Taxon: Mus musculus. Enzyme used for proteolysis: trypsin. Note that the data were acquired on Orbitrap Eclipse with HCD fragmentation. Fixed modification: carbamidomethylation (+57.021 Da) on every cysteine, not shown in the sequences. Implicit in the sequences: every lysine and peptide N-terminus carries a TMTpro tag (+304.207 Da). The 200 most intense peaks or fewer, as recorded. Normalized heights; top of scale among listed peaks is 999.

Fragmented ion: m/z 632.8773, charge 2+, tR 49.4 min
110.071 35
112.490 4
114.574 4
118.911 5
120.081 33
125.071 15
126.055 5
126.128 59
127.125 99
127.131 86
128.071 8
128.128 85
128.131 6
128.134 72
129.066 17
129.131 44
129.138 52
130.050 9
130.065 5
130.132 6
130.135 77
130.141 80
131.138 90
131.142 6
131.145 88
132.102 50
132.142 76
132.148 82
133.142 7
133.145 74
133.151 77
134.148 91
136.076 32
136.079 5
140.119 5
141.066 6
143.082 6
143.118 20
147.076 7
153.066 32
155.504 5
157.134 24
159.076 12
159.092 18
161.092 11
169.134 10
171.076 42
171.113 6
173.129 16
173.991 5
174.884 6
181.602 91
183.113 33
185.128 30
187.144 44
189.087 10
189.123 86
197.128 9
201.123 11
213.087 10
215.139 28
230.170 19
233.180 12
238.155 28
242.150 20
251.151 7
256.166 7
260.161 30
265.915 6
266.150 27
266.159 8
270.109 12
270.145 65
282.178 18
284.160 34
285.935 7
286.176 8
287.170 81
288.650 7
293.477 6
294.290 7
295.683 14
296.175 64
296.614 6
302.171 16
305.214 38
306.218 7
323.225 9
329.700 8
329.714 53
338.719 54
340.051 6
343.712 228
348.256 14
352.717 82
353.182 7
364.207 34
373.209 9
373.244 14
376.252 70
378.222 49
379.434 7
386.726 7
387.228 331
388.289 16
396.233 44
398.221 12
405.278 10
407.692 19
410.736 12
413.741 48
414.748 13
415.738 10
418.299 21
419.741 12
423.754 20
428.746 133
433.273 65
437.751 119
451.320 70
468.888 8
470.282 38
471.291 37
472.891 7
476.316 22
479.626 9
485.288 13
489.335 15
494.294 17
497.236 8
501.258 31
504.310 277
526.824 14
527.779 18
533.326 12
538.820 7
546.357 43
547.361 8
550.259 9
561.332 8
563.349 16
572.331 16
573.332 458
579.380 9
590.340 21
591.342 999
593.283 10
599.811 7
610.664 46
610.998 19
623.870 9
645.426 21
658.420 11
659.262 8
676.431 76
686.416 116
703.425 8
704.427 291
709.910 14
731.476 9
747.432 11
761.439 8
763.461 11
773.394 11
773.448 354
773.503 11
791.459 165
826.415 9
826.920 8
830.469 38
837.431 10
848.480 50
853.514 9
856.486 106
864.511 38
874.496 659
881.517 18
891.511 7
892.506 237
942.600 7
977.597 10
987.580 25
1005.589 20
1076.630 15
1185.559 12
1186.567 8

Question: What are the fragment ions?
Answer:
189.123	y2
260.161	y3
373.244	y4
761.439	y8
376.252	b1
433.273	b2
504.310	b3
591.342	b4
704.427	b5
791.459	b6
892.506	b7
1005.589	b8
1076.630	b9
171.113	y2-H2O
242.150	y3-H2O
573.332	b4-H2O
686.416	b5-H2O
773.448	b6-H2O
874.496	b7-H2O
987.580	b8-H2O
348.256	a1
405.278	a2
476.316	a3
563.349	a4
676.431	a5
763.461	a6
864.511	a7
977.597	a8
623.870	p-H2O 2+
129.066	int GA
141.066	int AS-H2O
157.134	int LA-CO
159.076	int AS
161.092	int ST-CO
171.076	int ST-H2O
173.129	int SI-CO
183.113	int SI-H2O
185.128	int LA
187.144	int TL-CO
189.087	int ST
197.128	int TL-H2O
201.123	int SI
215.139	int TL
284.160	int IST-H2O
286.176	int TLA
302.171	int IST
373.209	int STLA
305.214	intact tag
126.128	tag reporter
127.125	tag reporter
127.131	tag reporter
128.128	tag reporter
128.131	tag reporter
128.134	tag reporter
129.131	tag reporter
129.138	tag reporter
130.132	tag reporter
130.135	tag reporter
130.141	tag reporter
131.138	tag reporter
131.142	tag reporter
131.145	tag reporter
132.142	tag reporter
132.148	tag reporter
133.142	tag reporter
133.145	tag reporter
133.151	tag reporter
134.148	tag reporter
306.218	intact tag isotope

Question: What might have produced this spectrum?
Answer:
* AGASISTLAGL (99%)

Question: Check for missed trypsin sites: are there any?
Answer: Missed sites: 0.

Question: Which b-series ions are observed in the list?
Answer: b1, b2, b3, b4, b5, b6, b7, b8 and b9.

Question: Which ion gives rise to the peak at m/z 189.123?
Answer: That's y2 at m/z 189.123, in other words the last 2 residues (GL), charge 1+.

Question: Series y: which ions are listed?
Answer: y2, y3, y4 and y8.